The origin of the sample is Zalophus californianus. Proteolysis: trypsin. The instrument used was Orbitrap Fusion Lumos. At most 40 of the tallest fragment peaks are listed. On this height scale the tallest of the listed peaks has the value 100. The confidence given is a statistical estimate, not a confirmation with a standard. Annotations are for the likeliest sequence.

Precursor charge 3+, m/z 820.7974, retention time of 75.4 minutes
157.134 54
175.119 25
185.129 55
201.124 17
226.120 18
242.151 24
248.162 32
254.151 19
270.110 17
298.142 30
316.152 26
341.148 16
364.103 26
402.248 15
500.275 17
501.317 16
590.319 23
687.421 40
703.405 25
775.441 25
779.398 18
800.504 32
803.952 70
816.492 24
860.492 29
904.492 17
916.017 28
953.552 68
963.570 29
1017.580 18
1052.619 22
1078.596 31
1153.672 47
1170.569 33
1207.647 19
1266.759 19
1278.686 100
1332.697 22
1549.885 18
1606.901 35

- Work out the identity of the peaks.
  * 248.162 = y2
* 590.319 = y5
* 703.405 = y6
* 816.492 = y7
* 953.552 = y8
* 1052.619 = y9
* 1153.672 = y10
* 1266.759 = y11
* 1549.885 = y14
* 775.441 = y14^2
* 1606.901 = y15
* 803.952 = y15^2
* 860.492 = y16^2
* 185.129 = b2
* 500.275 = b5
* 916.017 = y17-NH3^2
* 157.134 = a2
* 201.124 = internal-SL
* 242.151 = internal-LQ
* 270.110 = internal-GPD
* 298.142 = internal-LDS-H2O
* 316.152 = internal-LDS
* 341.148 = internal-GPDA

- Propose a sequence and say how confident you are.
  1) ALLDSLQIGPDALTVHLINEVTK (99%)

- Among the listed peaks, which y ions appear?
  y2, y5, y6, y7, y8, y9, y10, y11, y14, y15 and y16.

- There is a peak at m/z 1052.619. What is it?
  The peak at m/z 1052.619 is assigned to y9, which represents the last 9 residues (VHLINEVTK), charge 1+.